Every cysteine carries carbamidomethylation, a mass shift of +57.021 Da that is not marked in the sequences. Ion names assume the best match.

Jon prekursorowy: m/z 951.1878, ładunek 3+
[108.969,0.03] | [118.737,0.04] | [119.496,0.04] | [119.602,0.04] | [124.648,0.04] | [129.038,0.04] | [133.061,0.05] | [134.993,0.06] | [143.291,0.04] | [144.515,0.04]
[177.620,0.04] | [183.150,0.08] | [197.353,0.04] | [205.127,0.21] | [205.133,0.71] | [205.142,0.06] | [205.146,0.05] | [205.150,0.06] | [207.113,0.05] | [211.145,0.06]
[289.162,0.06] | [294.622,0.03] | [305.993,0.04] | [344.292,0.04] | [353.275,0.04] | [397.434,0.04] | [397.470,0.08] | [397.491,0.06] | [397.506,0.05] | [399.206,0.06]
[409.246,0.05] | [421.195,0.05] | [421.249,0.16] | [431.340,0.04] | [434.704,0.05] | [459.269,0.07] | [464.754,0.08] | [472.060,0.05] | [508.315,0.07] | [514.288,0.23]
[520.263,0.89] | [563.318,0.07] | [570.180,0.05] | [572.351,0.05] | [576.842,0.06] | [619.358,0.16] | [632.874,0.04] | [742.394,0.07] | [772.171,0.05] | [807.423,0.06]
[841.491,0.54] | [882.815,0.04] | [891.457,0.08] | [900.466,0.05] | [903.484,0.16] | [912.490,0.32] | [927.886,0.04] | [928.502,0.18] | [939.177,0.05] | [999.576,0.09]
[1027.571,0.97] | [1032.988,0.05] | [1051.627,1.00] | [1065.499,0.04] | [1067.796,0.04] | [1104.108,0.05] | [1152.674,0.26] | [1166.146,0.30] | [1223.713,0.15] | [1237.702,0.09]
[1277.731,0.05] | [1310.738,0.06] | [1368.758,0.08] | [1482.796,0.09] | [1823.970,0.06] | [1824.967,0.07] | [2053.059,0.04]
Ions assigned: 289.162 -> y3, 459.269 -> y5, 572.351 -> y6, 841.491 -> y9, 421.249 -> y9²⁺, 1051.627 -> y11, 1152.674 -> y12, 576.842 -> y12²⁺, 1223.713 -> y13, 1310.738 -> y14, 1482.796 -> y16, 807.423 -> y17²⁺, 1823.970 -> y19, 912.490 -> y19²⁺, 1166.146 -> y24²⁺, 903.484 -> y19-H2O²⁺, 409.246 -> internal PPTL, 508.315 -> internal PPTLV, 1824.967 -> y19+i
Likeliest peptide: RGHAVPPTLVPLMN(+0.98)GSATPLPTALGLGGR (90%)
Modifications: deamidation on N14
Formula: C126H211N37O36S
Precursor neutral mass: 2850.542 Da

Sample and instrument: The sample under study is from Homo sapiens. Sample details: strain: U2OS; material: cells; method: Q Exactive HF; fraction: F6. Proteins were subjected to digestion with trypsin. The peptide ions were fragmented by HCD.